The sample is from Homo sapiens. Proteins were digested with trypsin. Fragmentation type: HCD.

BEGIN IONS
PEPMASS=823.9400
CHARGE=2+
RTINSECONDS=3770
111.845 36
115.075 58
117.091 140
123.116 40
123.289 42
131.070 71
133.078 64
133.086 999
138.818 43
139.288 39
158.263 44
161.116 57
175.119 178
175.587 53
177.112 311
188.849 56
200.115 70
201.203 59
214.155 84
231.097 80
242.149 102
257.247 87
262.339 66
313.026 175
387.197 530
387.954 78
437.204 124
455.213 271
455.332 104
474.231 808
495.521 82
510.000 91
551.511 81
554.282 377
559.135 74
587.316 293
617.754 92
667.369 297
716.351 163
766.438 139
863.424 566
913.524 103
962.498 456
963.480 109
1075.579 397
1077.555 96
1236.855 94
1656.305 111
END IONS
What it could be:
* QLTEVLVFELSPDR via the M+1 peak 0.50
* Q(deam)LTEVLVFELSPDR 0.40
Either deamidation, or the instrument picked a heavier isotope.
Protein match: Exocyst complex component 8 (EXOC8, Q8IYI6)
Location: 389-402
Taxon: Homo sapiens
Labelled peaks for the leading candidate: 474.231 is y4 | 863.424 is y7 | 387.197 is y3 | 962.498 is y8 | 1075.579 is y9 | 554.282 is b5-NH3 | 667.369 is b6-NH3 | 587.316 is y5 | 455.213 is b4-NH3 | 175.119 is y1 | 716.351 is y6 | 766.438 is b7-NH3 | 242.149 is b2 | 214.155 is a2 | 231.097 is internal TE